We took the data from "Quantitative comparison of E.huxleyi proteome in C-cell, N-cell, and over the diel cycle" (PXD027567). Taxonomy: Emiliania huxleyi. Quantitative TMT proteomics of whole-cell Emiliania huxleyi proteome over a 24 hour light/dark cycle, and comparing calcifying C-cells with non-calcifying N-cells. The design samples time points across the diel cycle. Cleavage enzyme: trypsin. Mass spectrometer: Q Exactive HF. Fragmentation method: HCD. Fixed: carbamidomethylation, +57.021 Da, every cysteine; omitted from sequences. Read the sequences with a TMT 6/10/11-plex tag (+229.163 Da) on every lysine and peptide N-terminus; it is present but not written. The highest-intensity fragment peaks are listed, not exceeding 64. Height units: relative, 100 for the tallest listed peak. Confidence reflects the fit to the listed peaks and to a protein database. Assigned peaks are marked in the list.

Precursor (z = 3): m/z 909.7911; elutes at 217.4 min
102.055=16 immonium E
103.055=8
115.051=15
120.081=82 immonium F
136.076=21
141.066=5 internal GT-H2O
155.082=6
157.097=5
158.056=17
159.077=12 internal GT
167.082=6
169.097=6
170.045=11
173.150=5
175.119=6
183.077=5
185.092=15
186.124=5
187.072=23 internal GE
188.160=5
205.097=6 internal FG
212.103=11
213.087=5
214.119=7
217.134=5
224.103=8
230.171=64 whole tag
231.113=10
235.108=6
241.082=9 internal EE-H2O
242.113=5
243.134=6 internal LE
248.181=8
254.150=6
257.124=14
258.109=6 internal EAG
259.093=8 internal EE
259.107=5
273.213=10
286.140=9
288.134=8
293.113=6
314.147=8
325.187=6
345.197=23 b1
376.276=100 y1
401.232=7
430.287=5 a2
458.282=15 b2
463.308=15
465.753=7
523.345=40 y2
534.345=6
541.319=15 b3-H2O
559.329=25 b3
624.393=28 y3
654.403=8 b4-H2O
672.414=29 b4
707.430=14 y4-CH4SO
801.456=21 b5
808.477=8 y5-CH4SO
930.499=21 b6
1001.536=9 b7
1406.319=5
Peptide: DITLEEAGEFGTTDFTM[+15.9949]TFK (confidence 99%)
Formula: C116[13C]8H189N23[15N]2O41S | Calculated mass: 2726.3403 Da | Precursor error: +4.1 ppm | Share of listed intensity explained: 66% | Cleavages seen: 10 of 19 | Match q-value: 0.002 | Specificity: one end was not made by the enzyme